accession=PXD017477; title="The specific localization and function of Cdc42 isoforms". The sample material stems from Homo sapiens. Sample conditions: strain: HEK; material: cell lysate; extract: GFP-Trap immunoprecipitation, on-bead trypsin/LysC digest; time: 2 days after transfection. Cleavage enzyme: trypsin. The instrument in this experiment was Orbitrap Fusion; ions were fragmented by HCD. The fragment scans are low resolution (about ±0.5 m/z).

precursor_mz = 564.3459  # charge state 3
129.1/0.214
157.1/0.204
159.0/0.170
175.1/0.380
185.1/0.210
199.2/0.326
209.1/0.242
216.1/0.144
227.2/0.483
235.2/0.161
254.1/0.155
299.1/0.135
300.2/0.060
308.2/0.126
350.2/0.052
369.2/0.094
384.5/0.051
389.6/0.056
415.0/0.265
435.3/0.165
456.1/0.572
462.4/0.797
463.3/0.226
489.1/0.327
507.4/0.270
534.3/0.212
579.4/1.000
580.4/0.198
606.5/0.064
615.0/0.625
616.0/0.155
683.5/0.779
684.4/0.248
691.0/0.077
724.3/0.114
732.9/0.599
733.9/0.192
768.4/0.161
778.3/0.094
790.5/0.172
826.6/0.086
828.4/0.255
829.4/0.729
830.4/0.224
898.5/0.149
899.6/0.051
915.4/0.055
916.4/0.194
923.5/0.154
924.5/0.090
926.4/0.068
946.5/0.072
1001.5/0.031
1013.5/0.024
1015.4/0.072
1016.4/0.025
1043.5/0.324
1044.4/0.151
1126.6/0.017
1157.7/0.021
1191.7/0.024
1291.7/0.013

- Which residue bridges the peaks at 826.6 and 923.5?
  The peaks are 96.9 apart, matching proline (P) with residue mass 97.1.

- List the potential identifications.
  ILVHAPHPPLSVVRR
Confidence in the match: 99%
Alternatives: nothing close

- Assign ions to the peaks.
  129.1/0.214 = ?
157.1/0.204 = y1-H2O+
159.0/0.170 = ?
175.1/0.380 = y1+
185.1/0.210 = ?
199.2/0.326 = a2+
209.1/0.242 = b2-H2O+
216.1/0.144 = ?
227.2/0.483 = b2+
235.2/0.161 = ?
254.1/0.155 = ?
299.1/0.135 = ?
300.2/0.060 = ?
308.2/0.126 = b3-H2O+
350.2/0.052 = ?
369.2/0.094 = ?
384.5/0.051 = ?
389.6/0.056 = ?
415.0/0.265 = ?
435.3/0.165 = a4+
456.1/0.572 = y12+++
462.4/0.797 = y8++
463.3/0.226 = ?
489.1/0.327 = y13+++
507.4/0.270 = ?
534.3/0.212 = b5+
579.4/1.000 = y10++
580.4/0.198 = ?
606.5/0.064 = ?
615.0/0.625 = y11++
616.0/0.155 = ?
683.5/0.779 = y12++
684.4/0.248 = ?
691.0/0.077 = ?
724.3/0.114 = ?
732.9/0.599 = y13++
733.9/0.192 = ?
768.4/0.161 = b7+
778.3/0.094 = ?
790.5/0.172 = ?
826.6/0.086 = y7+
828.4/0.255 = ?
829.4/0.729 = ?
830.4/0.224 = ?
898.5/0.149 = ?
899.6/0.051 = ?
915.4/0.055 = ?
916.4/0.194 = ?
923.5/0.154 = y8+
924.5/0.090 = y8+ 13C
926.4/0.068 = ?
946.5/0.072 = ?
1001.5/0.031 = ?
1013.5/0.024 = ?
1015.4/0.072 = ?
1016.4/0.025 = ?
1043.5/0.324 = ?
1044.4/0.151 = ?
1126.6/0.017 = ?
1157.7/0.021 = y10+
1191.7/0.024 = ?
1291.7/0.013 = ?

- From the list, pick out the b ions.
  b2, b5 and b7.

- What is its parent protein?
  Ras GTPase-activating-like protein IQGAP3 (IQGAP3, Q86VI3), residues 842 to 856.

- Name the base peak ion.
  The peak at m/z 579.4 is y10++: the last 10 residues (PHPPLSVVRR), charge 2+.